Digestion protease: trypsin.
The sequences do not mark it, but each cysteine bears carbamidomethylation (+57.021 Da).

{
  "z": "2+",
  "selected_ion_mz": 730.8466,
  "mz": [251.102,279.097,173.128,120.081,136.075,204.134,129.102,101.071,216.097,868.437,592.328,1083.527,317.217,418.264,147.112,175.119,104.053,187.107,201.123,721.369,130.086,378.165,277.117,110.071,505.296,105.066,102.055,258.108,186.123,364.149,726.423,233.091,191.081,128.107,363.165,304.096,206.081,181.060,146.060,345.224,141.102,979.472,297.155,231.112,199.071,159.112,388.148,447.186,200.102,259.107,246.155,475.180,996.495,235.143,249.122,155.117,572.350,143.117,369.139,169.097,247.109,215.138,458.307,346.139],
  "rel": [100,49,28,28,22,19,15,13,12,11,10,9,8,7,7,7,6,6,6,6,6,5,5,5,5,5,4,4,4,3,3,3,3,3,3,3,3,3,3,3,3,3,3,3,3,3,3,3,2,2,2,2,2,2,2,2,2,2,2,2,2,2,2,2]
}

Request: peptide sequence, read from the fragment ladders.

A precursor at m/z 730.8466 with charge 2+ means a neutral mass of 1459.679 Da.

y series, C-terminal residue first, counted from water plus a proton (19.018):
y1 147.112: +128.094 = K
y2 204.134: +57.022 = G
y3 317.217: +113.083 = L/I
y4 418.264: +101.047 = T
y5 505.296: +87.032 = S
y6 592.328: +87.032 = S
y7 721.369: +129.041 = E
y8 868.437: +147.068 = F
y9 996.495: +128.058 = Q
y10 1083.527: +87.032 = S
What is left from the last y ion to MH+: 377.16 = an unread stretch

b series, N-terminal residue first, counted from a proton (1.007):
b2 279.097: +278.090 = a gap that may be D + Y, or F + M, or M + M(+15.99) (this step gives no order)
b3 378.165: +99.068 = V

Putting the steps together: (278.090 Da)VSQFESSTLGK. This is not a full sequence. Mass does not tell L from I, so L stands for either.

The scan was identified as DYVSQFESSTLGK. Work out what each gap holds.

278.090 = DY (calculated 278.090)
Whole peptide: calculated 1459.683 Da, measured 1459.679.

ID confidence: almost certain
Assigned peaks: 251.102 (a2+); 279.097 (b2+); 120.081 (imm. F); 136.075 (imm. Y); 204.134 (y2+); 129.102 (y1-H2O+); 101.071 (imm. Q); 216.097 (internal SQ); 868.437 (y8+); 592.328 (y6+); 1083.527 (y10+); 317.217 (y3+); 418.264 (y4+); 147.112 (y1+); 187.107 (y2-NH3+); 721.369 (y7+); 130.086 (y1-NH3+); 378.165 (b3+); 277.117 (internal FE); 505.296 (y5+); 102.055 (imm. E); 186.123 (y2-H2O+); 364.149 (internal FES); 363.165 (internal SQF); 979.472 (y9-NH3+); 447.186 (b4-H2O+); 259.107 (internal FE-H2O); 996.495 (y9+); 249.122 (internal FE-CO); 215.138 (internal TL); 346.139 (internal FES-H2O)